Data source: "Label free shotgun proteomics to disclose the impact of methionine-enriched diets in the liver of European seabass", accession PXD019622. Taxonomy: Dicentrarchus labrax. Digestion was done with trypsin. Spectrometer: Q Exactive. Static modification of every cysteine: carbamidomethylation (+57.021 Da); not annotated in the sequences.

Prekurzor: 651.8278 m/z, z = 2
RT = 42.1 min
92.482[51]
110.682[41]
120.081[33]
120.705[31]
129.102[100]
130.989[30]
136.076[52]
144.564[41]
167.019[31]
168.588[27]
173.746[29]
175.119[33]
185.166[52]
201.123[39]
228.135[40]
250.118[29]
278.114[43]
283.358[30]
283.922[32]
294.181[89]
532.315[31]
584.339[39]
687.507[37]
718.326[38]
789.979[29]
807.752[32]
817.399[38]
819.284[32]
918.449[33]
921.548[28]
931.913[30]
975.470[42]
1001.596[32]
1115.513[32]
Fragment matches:
175.119	y1 +R
718.326	y5
817.399	y6 +V
918.449	y7 +T
975.470	y8 +G
201.123	a2
136.076	immonium Y
Best candidate: LDVGTVYNEHR
Conf.: almost certain
PTMs: none | Molecular formula: C56H87N17O19 | Theoretical neutral mass: 1301.6364 Da | Precursor error: +3.6 ppm | Intensity explained: 21% | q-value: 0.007 | From protein: Dysferlin, limb girdle muscular dystrophy 2B (autosomal recessive) (dysf, A0A8C4H4J8) | Position in protein: 323-333 | Organism: Dicentrarchus labrax